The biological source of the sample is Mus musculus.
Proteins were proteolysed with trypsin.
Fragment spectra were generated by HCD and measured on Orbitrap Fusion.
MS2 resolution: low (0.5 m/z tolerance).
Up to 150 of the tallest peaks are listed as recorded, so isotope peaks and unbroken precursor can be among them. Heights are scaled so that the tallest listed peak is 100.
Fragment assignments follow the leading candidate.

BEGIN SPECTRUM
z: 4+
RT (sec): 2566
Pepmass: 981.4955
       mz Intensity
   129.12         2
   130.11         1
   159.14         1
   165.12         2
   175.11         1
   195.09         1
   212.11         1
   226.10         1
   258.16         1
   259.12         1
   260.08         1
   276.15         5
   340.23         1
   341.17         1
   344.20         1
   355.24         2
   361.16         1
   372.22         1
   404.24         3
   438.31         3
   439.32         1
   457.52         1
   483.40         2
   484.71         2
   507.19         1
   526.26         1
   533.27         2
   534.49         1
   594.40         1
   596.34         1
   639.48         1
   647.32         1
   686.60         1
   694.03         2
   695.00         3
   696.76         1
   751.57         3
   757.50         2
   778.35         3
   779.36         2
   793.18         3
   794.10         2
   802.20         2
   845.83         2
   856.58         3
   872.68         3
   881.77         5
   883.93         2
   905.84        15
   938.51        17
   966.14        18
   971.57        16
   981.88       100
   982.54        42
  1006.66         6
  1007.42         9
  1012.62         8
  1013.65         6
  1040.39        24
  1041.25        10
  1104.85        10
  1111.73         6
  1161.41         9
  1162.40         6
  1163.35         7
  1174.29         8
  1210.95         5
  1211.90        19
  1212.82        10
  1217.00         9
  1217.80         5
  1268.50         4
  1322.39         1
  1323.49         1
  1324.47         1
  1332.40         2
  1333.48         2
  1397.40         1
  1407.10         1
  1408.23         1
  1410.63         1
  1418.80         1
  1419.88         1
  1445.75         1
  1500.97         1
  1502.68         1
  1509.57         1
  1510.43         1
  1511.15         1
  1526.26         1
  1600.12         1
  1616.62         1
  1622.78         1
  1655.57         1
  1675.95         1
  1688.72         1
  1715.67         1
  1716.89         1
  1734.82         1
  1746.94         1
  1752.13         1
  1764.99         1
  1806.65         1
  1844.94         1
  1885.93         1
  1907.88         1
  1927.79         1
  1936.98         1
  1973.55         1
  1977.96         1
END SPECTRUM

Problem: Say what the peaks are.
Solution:
y3 341.17
y4 438.31
y5 594.40
y6 757.50
y7 856.58
y8^2 457.52
y9 1012.62
y9^2 507.19
y10 1111.73
y18^2 1040.39
y18^3 694.03
y19^2 1104.85
y20^2 1161.41
y21^2 1211.90
y22^2 1268.50
y23^2 1332.40
y26^2 1509.57
y26^3 1006.66
y30^3 1174.29
y31^3 1217.00
b2 276.15
b3 404.24
b4 533.27
b5 647.32
b6 778.35
b11^2 695.00
b12^2 751.57
b13^2 802.20
b16^2 971.57
b21^3 881.77
b23^3 938.51
y1-H2O 129.12
y2-H2O 226.10
b2-H2O 258.16
b2-NH3 259.12
b13-H2O^2 793.18
y4 M+1 439.32
b6 M+1 779.36
y9 M+1 1013.65

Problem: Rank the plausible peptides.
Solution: {"M(+15.99)QQENMKPQEQLTLEPYERDHAVVVGVYRPPPK": 0.99}